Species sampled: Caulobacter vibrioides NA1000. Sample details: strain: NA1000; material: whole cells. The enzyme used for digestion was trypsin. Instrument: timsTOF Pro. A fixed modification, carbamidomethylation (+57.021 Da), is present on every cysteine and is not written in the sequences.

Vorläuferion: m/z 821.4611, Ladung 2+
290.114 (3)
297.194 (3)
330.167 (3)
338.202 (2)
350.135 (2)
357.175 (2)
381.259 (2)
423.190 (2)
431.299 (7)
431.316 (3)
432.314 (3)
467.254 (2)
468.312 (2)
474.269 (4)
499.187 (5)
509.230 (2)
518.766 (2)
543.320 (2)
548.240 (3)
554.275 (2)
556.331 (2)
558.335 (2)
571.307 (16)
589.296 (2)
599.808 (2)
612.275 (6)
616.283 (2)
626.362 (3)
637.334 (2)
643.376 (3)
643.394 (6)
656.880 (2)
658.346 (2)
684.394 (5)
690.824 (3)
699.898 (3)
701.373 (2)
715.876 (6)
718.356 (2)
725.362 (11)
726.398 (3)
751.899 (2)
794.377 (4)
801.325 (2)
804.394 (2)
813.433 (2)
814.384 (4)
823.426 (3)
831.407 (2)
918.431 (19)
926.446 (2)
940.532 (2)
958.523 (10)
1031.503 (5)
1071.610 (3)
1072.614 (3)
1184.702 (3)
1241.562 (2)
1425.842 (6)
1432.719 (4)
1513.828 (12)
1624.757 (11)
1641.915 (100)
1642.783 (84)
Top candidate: TDLQLISIDPDKRK (high, 99%)
Mods: none
Elemental formula: C71H124N20O24
Error: -1.3 ppm
Matched intensity: 39%
Cleavages seen: 7 of 13
Protein's organism: Caulobacter vibrioides
Observed mass: 1640.908 Da
Ion assignments:
290.114 (3) n/a
297.194 (3) n/a
330.167 (3) b3
338.202 (2) n/a
350.135 (2) n/a
357.175 (2) n/a
381.259 (2) n/a
423.190 (2) n/a
431.299 (7) n/a
431.316 (3) y3
432.314 (3) n/a
467.254 (2) n/a
468.312 (2) n/a
474.269 (4) n/a
499.187 (5) n/a
509.230 (2) n/a
518.766 (2) n/a
543.320 (2) n/a
548.240 (3) n/a
554.275 (2) b5-NH3
556.331 (2) n/a
558.335 (2) n/a
571.307 (16) b5
589.296 (2) n/a
599.808 (2) n/a
612.275 (6) n/a
616.283 (2) n/a
626.362 (3) y5-NH3
637.334 (2) n/a
643.376 (3) n/a
643.394 (6) y5
656.880 (2) y11 2+
658.346 (2) n/a
684.394 (5) b6
690.824 (3) n/a
699.898 (3) n/a
701.373 (2) n/a
715.876 (6) n/a
718.356 (2) n/a
725.362 (11) n/a
726.398 (3) n/a
751.899 (2) n/a
794.377 (4) n/a
801.325 (2) n/a
804.394 (2) n/a
813.433 (2) n/a
814.384 (4) n/a
823.426 (3) n/a
831.407 (2) n/a
918.431 (19) n/a
926.446 (2) n/a
940.532 (2) y8-H2O
958.523 (10) y8
1031.503 (5) n/a
1071.610 (3) y9
1072.614 (3) y9 M+1
1184.702 (3) y10
1241.562 (2) n/a
1425.842 (6) y12
1432.719 (4) n/a
1513.828 (12) n/a
1624.757 (11) n/a
1641.915 (100) prec
1642.783 (84) n/a